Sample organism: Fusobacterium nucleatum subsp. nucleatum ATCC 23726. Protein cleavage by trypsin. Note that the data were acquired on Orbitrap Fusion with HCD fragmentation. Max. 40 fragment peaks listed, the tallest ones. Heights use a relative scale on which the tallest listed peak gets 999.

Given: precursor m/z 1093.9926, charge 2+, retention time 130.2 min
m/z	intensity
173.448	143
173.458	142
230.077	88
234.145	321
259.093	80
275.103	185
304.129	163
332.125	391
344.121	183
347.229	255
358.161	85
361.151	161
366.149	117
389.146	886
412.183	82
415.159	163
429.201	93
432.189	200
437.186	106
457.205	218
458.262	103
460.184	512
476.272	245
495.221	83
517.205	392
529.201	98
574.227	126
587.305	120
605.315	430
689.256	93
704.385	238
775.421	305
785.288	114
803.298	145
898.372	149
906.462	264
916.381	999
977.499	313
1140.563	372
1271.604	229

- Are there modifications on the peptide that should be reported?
  Yes, this peptide has cyclisation to pyroglutamate on the N-terminus.

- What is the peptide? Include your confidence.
  1. [Gln->pyro-Glu]-QYGGAGGDNLMYAMAVEELSK [99%]

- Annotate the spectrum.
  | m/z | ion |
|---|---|
| 234.145 | y2 |
| 347.229 | y3 |
| 476.272 | y4 |
| 605.315 | y5 |
| 704.385 | y6 |
| 775.421 | y7 |
| 906.462 | y8 |
| 977.499 | y9 |
| 1140.563 | y10 |
| 1271.604 | y11 |
| 275.103 | b2 |
| 332.125 | b3 |
| 389.146 | b4 |
| 460.184 | b5 |
| 517.205 | b6 |
| 574.227 | b7 |
| 689.256 | b8 |
| 803.298 | b9 |
| 916.381 | b10 |
| 458.262 | y4-H2O |
| 587.305 | y5-H2O |
| 785.288 | b9-H2O |
| 898.372 | b10-H2O |
| 304.129 | a3 |
| 361.151 | a4 |
| 432.189 | a5 |
| 230.077 | internal-DN |
| 259.093 | internal-EE |
| 344.121 | internal-GGDN |
| 358.161 | internal-VEE |
| 366.149 | internal-MYA |
| 429.201 | internal-AVEE |
| 437.186 | internal-YAMA |

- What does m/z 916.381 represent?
  The peak at m/z 916.381 is assigned to b10, which represents the first 10 residues (QYGGAGGDNL), charge 1+.

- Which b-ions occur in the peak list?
  b2, b3, b4, b5, b6, b7, b8, b9 and b10.

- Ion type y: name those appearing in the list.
  y2, y3, y4, y5, y6, y7, y8, y9, y10 and y11.

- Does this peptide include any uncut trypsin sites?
  None.